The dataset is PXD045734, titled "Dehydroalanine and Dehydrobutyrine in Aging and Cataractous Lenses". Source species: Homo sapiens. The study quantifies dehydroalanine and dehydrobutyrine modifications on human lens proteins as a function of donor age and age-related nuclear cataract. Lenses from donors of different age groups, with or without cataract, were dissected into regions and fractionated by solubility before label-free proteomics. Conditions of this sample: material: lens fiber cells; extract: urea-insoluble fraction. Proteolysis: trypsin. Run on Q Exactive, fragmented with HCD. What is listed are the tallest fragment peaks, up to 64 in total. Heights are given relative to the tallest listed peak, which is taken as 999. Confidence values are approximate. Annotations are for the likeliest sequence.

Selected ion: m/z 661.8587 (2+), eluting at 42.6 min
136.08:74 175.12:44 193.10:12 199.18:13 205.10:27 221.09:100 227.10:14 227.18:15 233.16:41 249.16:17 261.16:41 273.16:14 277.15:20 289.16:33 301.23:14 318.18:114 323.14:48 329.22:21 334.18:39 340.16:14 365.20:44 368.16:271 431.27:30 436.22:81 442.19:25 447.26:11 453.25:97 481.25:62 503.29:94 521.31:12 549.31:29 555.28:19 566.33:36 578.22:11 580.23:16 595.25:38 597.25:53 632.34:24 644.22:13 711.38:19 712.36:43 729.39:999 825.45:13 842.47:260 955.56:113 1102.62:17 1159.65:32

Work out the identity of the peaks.
y1 = 175.12, y4 = 503.29, y5 = 632.34, y6 = 729.39, y6(2+) = 365.20, y7 = 842.47, y8 = 955.56, y9 = 1102.62, y10 = 1159.65, b2 = 221.09, b3 = 368.16, b4 = 481.25, y6-H2O = 711.38, y6-NH3 = 712.36, y7-NH3 = 825.45, a2 = 193.10, a3 = 340.16, a4 = 453.25, int LL-CO = 199.18, int GF = 205.10, int PE = 227.10, int LL = 227.18, int FL-CO = 233.16, int FL = 261.16, int GFL = 318.18, int GFLL = 431.27, int PESQ = 442.19, int PESQI = 555.28, imm Y = 136.08

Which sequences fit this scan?
YGFLLPESQIR - high, 99%

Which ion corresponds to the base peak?
That's y6 at m/z 729.39, in other words the last 6 residues (PESQIR), charge 1+.

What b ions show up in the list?
b2, b3 and b4.

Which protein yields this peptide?
Carboxypeptidase B (CPB1, P15086), residues 385 to 395.

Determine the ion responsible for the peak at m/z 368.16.
Peak m/z 368.16 -> b3: the first 3 residues (YGF), charge 1+.